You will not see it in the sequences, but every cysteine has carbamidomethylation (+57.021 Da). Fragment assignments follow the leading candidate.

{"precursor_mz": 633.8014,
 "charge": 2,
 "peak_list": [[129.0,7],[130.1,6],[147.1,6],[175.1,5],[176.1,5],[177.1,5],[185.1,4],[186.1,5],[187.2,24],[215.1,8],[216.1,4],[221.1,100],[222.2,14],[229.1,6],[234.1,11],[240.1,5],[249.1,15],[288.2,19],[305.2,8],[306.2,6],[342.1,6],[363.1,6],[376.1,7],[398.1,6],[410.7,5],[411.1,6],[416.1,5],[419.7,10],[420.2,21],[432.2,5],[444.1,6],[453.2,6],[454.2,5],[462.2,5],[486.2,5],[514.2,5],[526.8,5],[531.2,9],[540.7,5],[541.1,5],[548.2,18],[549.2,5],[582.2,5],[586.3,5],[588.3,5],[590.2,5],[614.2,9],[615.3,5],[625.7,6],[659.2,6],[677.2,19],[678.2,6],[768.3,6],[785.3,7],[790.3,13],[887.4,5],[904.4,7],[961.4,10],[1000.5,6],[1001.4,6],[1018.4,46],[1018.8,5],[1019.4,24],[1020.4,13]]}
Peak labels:
y1+ +K: 147.1
y2+ +S: 234.1
y3+ +A: 305.2
y4+ +D: 420.2
y5+ +Q: 548.2
y6+ +E: 677.2
y7+ +L: 790.3
y8+ +N: 904.4
y9+ +G: 961.4
y10+ +G: 1018.4
b2+ +TF: 249.1
b4+ +GG: 363.1
b6+ +NL: 590.2
y1-H2O+: 129.0
y5-NH3+: 531.2
y6-H2O+: 659.2
y8-NH3+: 887.4
y10-H2O+: 1000.5
y10-NH3+: 1001.4
a2+: 221.1
b3-H2O+ or y3-NH3+: 288.2
y5+ iso1: 549.2
y6+ iso1: 678.2
Potential peptides:
* TFGGNLEQDASK: firm, 99%
PTMs: none
Molecular formula: C53H83N15O21
Calculated mass: 1265.5888 Da
Error: -0.4 ppm
Matched intensity: 55%
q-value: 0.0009
Protein match: NifX (nifX, Q9KJL6)
Observed mass: 1265.588 Da
Termini: one end was not made by the enzyme
Order not fixed by the main ion series: T1-F2

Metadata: The specimen is from Trichodesmium erythraeum IMS101. Digestion: trypsin. MS instrument: Orbitrap Fusion. The fragment scans are low resolution (about ±0.5 m/z).